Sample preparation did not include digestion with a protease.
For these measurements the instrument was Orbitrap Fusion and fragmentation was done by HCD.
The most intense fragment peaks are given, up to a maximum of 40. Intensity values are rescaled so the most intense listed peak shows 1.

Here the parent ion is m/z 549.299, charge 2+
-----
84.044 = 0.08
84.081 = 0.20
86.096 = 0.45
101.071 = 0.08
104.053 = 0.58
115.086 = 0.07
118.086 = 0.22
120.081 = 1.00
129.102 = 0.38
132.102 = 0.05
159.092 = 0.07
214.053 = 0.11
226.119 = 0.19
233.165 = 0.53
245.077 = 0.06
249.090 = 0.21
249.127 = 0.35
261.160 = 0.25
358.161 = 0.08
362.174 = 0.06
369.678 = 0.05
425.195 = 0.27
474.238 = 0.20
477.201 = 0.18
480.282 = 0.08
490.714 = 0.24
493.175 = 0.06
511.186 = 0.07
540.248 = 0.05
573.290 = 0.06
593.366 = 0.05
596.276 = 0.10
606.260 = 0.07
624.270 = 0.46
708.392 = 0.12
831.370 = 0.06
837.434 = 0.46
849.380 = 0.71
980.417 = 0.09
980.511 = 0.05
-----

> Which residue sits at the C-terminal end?
Valine [V].

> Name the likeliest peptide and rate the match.
FLEDLKSFV
Assignment confidence: very strong

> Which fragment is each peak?
120.081 (imm(F)); 233.165 (a2); 837.434 (y7); 86.096 (imm(L/I)); 261.160 (b2); 118.086 (y1); 84.081 (imm(K-NH3)); 708.392 (y6); 480.282 (y4); 84.044 (imm(E-H2O)); 358.161 (int LED); 593.366 (y5); 980.511 (b8)
Probably mixed in: TM[Oxidation]IDFPQMV/2 at m/z 549.25, with 249.090 (b2); 249.127 (y2); 362.174 (b3); 474.238 (y4); 477.201 (b4); 624.270 (b5); 849.380 (b7); 980.417 (b8)